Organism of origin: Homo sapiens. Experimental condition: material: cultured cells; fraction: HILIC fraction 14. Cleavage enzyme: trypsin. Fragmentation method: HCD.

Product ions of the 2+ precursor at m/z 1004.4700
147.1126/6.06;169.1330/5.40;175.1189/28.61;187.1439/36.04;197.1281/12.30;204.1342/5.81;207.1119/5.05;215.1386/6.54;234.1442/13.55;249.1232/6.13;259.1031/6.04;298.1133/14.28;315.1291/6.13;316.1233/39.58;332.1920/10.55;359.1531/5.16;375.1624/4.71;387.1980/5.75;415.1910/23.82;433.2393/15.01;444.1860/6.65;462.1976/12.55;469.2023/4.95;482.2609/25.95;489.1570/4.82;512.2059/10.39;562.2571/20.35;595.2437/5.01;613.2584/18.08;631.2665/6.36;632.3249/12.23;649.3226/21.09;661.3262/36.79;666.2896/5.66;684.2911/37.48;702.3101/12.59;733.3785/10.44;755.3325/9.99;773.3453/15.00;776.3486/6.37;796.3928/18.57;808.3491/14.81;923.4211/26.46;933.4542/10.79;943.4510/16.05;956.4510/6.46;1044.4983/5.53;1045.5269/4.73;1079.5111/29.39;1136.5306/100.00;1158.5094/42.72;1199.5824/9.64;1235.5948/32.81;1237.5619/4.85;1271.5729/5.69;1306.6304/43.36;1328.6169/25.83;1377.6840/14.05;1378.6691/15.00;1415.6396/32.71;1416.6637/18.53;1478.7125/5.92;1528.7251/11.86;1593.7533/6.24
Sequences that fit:
- (+43.01)-GTGGVDTAAVGGVFDVSNADR (confidence 99%)
PTMs: carbamylation on the N-terminus; Precursor error: -1.9 ppm; Share of listed intensity explained: 53%; Stretches of unproven order: G1-G3, G12-V13, S17-D20
What each peak is: 1136.53: y11, 1306.63: y13, 316.12: b4, 684.29: b8-H2O, 661.33: y6, 1235.59: y12, 1079.51: y10, 175.12: y1, 923.42: y8, 415.19: b5, 562.26: y5, 613.26: b7-H2O, 773.35: b9, 298.11: b4-H2O, 1377.68: y14, 702.31: b8, 512.21: b6-H2O, 755.33: b9-H2O, 776.35: y7, 631.27: b7, 1593.75: y16, 259.10: b3, 1478.71: y15, 387.20: a5, 359.15: internal-DTAA